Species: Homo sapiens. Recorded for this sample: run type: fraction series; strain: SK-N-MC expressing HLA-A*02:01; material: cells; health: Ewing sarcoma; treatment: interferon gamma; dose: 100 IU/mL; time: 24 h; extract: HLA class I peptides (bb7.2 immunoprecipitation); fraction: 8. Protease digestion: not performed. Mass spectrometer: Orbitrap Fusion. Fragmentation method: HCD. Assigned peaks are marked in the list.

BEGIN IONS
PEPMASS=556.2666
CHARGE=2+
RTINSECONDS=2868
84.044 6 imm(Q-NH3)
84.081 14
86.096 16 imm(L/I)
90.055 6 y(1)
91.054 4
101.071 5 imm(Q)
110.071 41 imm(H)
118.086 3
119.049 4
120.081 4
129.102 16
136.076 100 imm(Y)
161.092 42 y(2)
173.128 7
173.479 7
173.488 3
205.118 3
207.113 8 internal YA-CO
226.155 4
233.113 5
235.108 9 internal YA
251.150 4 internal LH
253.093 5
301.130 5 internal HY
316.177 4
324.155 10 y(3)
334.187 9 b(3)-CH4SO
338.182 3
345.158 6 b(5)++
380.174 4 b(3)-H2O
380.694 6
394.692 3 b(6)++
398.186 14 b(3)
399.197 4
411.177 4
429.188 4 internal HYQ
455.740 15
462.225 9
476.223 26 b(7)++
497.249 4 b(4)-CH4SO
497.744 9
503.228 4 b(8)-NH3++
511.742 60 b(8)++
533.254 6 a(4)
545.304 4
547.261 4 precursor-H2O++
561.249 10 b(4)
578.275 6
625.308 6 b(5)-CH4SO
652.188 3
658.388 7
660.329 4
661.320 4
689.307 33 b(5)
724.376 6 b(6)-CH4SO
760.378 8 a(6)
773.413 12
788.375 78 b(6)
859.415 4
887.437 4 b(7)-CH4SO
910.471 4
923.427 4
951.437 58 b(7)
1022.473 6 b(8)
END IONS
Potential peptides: {"M(+15.99)LHYQVYAA": "very strong"}
Molecular formula: C51H74N12O14S
Monoisotopic mass: 1110.5168 Da
Error: +1.6 ppm
Explained intensity: 76%
Bonds covered: 6 of 8
Protein match: Disheveled-associated activator of morphogenesis 2 (DAAM2, Q86T65)
Position in protein: 240-248
Organism: Homo sapiens
Precursor neutral mass: 1110.519 Da
Order not fixed by the main ion series: M1-H3